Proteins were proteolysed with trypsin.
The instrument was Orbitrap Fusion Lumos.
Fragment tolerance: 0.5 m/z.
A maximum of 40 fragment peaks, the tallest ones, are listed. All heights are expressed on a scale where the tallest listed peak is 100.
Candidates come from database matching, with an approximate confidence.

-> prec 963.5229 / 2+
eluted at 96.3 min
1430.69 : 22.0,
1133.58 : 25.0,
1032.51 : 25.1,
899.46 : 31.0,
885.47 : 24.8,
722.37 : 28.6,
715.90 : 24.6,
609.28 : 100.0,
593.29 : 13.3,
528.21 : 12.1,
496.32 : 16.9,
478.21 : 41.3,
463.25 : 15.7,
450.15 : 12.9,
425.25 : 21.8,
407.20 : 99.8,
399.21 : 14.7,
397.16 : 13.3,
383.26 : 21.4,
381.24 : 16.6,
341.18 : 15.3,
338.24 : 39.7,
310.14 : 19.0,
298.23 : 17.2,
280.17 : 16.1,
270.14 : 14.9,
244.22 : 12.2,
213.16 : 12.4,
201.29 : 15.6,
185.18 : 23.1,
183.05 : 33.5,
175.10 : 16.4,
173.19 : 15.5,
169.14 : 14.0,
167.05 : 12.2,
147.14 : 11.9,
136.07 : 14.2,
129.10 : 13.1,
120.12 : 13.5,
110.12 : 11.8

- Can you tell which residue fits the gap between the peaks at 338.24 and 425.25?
  Peak-to-peak difference 87.01; matches serine (S), residue mass 87.03.

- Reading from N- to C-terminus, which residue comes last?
  K, lysine.

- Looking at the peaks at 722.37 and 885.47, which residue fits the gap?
  It works out to 163.10, which fits tyrosine (Y) (residue mass 163.06).

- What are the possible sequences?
  [Gln->pyro-Glu]-QIISAPSLTFYLPEHVK (high, 99%)

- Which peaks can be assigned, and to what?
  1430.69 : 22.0 [y12],
1133.58 : 25.0 [y9],
1032.51 : 25.1 [y8],
899.46 : 31.0 [unassigned],
885.47 : 24.8 [y7],
722.37 : 28.6 [y6],
715.90 : 24.6 [y12++],
609.28 : 100.0 [y5],
593.29 : 13.3 [b6],
528.21 : 12.1 [unassigned],
496.32 : 16.9 [b5],
478.21 : 41.3 [b5-H2O],
463.25 : 15.7 [unassigned],
450.15 : 12.9 [unassigned],
425.25 : 21.8 [b4],
407.20 : 99.8 [b4-H2O],
399.21 : 14.7 [unassigned],
397.16 : 13.3 [a4],
383.26 : 21.4 [y3],
381.24 : 16.6 [unassigned],
341.18 : 15.3 [unassigned],
338.24 : 39.7 [b3],
310.14 : 19.0 [a3],
298.23 : 17.2 [unassigned],
280.17 : 16.1 [unassigned],
270.14 : 14.9 [unassigned],
244.22 : 12.2 [unassigned],
213.16 : 12.4 [unassigned],
201.29 : 15.6 [unassigned],
185.18 : 23.1 [unassigned],
183.05 : 33.5 [unassigned],
175.10 : 16.4 [unassigned],
173.19 : 15.5 [unassigned],
169.14 : 14.0 [unassigned],
167.05 : 12.2 [unassigned],
147.14 : 11.9 [y1],
136.07 : 14.2 [Y immonium],
129.10 : 13.1 [y1-H2O],
120.12 : 13.5 [F immonium],
110.12 : 11.8 [H immonium]

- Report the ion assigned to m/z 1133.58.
  The ion y9 accounts for m/z 1133.58: the last 9 residues (TFYLPEHVK), charge 1+.

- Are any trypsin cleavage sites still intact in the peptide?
  Count: 0.